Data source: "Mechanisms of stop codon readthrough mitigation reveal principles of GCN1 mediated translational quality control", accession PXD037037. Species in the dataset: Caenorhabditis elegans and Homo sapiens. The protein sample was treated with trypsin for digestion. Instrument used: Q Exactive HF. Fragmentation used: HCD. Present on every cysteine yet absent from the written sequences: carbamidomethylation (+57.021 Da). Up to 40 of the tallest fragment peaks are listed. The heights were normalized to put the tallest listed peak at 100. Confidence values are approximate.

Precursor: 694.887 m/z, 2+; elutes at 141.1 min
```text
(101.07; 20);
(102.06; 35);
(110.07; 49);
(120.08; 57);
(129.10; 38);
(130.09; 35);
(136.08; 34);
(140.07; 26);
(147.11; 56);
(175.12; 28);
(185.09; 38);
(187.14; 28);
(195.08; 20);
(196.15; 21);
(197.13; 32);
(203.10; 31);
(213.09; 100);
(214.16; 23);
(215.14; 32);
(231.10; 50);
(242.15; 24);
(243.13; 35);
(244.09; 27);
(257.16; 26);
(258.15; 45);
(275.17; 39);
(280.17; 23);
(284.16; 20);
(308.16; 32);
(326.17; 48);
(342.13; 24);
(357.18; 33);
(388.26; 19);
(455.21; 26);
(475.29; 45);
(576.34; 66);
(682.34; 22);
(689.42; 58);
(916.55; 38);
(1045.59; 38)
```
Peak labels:
147.11  y1 +K
275.17  y2 +Q
388.26  y3 +I
475.29  y4 +S
576.34  y5 +T
689.42  y6 +L
916.55  y8 +NL
1045.59  y9 +E
231.10  b2 +ET
129.10  y1-18
130.09  y1-17
257.16  y2-18
258.15  y2-17
213.09  b2-18
326.17  b3-18
455.21  b4-18
682.34  b6-18
102.06  a1
203.10  a2
187.14  int(TI-28)
197.13  int(TI-18)
214.16  int(IQ-28)
215.14  int(TI)
242.15  int(IQ)
243.13  int(IE)
244.09  int(EN)
357.18  int(IEN)
101.07  Q immonium
Top candidate: ETIENLLTSIQK
Confidence: 0.99
Mods: none | Formula: C60H105N15O22 | Calculated monoisotopic mass: 1387.7559 Da | Explained intensity: 74% | Cleavages seen: 9 of 11 | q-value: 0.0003 | From protein: Dynein heavy chain, cytoplasmic (dhc-1, Q19020) | Protein positions: 851-862 | Precursor neutral mass: 1387.759 Da | Order not fixed by the main ion series: E1-T2, N5-L6